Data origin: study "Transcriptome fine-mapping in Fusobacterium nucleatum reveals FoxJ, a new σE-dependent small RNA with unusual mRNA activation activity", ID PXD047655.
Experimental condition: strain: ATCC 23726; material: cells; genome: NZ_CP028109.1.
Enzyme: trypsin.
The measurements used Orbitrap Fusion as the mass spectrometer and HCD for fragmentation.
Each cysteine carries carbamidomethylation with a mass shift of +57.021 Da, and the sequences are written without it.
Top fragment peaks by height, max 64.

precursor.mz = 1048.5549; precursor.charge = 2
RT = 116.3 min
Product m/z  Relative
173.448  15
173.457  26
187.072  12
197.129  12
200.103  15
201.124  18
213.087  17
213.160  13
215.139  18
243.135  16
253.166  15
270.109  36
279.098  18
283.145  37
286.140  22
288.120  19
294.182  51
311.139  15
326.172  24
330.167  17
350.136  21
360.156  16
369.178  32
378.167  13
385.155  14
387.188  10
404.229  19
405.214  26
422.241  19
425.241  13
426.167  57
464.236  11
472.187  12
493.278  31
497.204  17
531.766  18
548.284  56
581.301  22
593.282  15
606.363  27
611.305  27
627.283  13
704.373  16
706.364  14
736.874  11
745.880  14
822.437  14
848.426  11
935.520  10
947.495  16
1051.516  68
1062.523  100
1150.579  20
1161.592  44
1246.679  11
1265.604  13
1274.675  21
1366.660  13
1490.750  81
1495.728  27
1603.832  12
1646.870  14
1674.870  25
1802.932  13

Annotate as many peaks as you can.
197.13 [internal LT-18], 200.10 [internal AQ], 213.16 [internal VL], 215.14 [internal LT], 253.17 [b2-17], 279.10 [internal YD], 294.18 [y2], 330.17 [internal LTD], 404.23 [y3-18], 405.21 [y3-17], 422.24 [y3], 493.28 [y4], 531.77 [b10^2], 548.28 [b4], 581.30 [b11^2], 606.36 [y5], 704.37 [b6], 736.87 [b14-18^2], 745.88 [b14^2], 822.44 [y7], 848.43 [b8], 935.52 [y8], 947.50 [b9], 1062.52 [b10], 1161.59 [b11], 1246.68 [a12], 1274.68 [b12], 1490.75 [b14], 1603.83 [b15], 1646.87 [a16], 1674.87 [b16], 1802.93 [b17]

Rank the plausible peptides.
{"LRYDGVSGVDVLTDLAQFK": "secure, 99%"}

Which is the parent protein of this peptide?
Outer membrane protein transport protein, Ompp1/FadL/TodX family (HMPREF0397_0080, D5RA45), residues 116 to 134.

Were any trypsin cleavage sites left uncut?
Missed cleavage count: 1; located after R2.

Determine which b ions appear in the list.
b4, b6, b8, b9, b10, b11, b12, b14, b15, b16 and b17.

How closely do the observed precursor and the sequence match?
The mass error is +0.1 ppm, as the calculated m/z is 1048.5548.